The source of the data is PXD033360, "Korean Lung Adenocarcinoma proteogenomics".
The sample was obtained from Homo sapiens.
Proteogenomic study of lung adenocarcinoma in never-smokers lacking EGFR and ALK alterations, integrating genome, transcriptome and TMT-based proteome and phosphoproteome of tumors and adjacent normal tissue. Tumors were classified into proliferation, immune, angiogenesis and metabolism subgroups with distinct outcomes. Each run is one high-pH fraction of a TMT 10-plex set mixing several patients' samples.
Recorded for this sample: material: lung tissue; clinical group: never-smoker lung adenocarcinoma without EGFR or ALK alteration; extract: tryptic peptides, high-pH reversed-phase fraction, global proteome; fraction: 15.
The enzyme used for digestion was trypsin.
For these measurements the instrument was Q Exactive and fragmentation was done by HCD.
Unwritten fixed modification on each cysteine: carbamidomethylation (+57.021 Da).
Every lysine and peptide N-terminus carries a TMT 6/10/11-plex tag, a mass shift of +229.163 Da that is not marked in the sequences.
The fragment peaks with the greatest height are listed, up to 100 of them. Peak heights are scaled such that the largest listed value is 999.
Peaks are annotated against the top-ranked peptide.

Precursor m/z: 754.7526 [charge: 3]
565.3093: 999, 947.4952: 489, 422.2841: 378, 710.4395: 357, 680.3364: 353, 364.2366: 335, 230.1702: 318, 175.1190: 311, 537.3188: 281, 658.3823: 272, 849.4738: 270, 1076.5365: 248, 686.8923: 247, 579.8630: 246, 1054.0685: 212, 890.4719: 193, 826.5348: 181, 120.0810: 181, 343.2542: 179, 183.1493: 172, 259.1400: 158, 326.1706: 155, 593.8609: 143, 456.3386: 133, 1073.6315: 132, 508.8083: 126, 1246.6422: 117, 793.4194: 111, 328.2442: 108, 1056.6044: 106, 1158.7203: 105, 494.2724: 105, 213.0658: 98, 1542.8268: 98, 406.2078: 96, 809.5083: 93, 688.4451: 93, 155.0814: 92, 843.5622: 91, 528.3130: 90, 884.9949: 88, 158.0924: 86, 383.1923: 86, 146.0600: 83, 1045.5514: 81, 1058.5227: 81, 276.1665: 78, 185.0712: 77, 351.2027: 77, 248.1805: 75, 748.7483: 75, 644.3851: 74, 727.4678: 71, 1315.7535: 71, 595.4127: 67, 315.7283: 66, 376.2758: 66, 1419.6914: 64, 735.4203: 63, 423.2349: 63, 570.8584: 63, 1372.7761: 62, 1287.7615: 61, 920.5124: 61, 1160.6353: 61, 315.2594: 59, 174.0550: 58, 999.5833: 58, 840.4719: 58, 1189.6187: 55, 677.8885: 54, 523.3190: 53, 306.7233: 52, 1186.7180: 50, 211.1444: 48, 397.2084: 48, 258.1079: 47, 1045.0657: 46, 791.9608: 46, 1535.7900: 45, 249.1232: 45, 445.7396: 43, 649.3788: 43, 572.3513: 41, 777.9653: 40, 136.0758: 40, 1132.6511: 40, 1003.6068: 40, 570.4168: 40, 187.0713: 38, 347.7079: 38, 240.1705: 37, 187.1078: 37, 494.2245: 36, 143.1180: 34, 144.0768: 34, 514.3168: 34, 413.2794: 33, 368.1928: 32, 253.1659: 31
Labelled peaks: imm F = 120.0810; GP internal = 155.0814; y1-NH3 = 158.0924; y1 = 175.1190; PI-CO internal = 183.1493; EG internal = 187.0713; PI internal = 211.1444; cleaved tag = 230.1702; FT internal = 249.1232; DAA internal = 258.1079; y2-NH3 = 259.1400; y2 = 276.1665; b3++ = 306.7233; a1 = 315.2594; PID internal = 326.1706; b1 = 343.2542; b4++ = 364.2366; GPID internal = 383.1923; IEGP internal = 397.2084; y3-NH3 = 406.2078; y3 = 423.2349; y8++ = 445.7396; b2 = 456.3386; y4 = 494.2724; b6++ = 508.8083; b7-H2O++ = 528.3130; b7++ = 537.3188; y5 = 565.3093; b8++ = 593.8609; b3-NH3 = 595.4127; b9-H2O++ = 649.3788; b9++ = 658.3823; b10-H2O++ = 677.8885; y6 = 680.3364; b10++ = 686.8923; b4-NH3 = 710.4395; b4 = 727.4678; b11++ = 735.4203; precursor-H2O+++ = 748.7483; b12++ = 791.9608; y7 = 793.4194; b5-NH3 = 809.5083; b5 = 826.5348; b13-H2O++ = 840.4719; b13++ = 849.4738; b14++ = 884.9949; y8 = 890.4719; b15++ = 920.5124; y9 = 947.4952; b6-NH3 = 999.5833; b7-NH3 = 1056.6044; y10-H2O = 1058.5227; b7 = 1073.6315; y10 = 1076.5365; a8 = 1158.7203; b8 = 1186.7180; y11 = 1189.6187; y12 = 1246.6422; a9 = 1287.7615; b9 = 1315.7535; b10 = 1372.7761; y13-NH3 = 1419.6914; y14 = 1535.7900
Top candidate: LIRDVW[Trp->Kynurenin]GIEGPIDAAFTR
Confidence: strong
Chemical formula: C100[13C]4H165N26[15N]O29; Monoisotopic mass: 2261.2371 Da; Share of listed intensity explained: 76%; Cleavages seen: 17 of 17; Protein match: Vitronectin (VTN, P04004); Position in protein: 195-212; Order taken from the database: none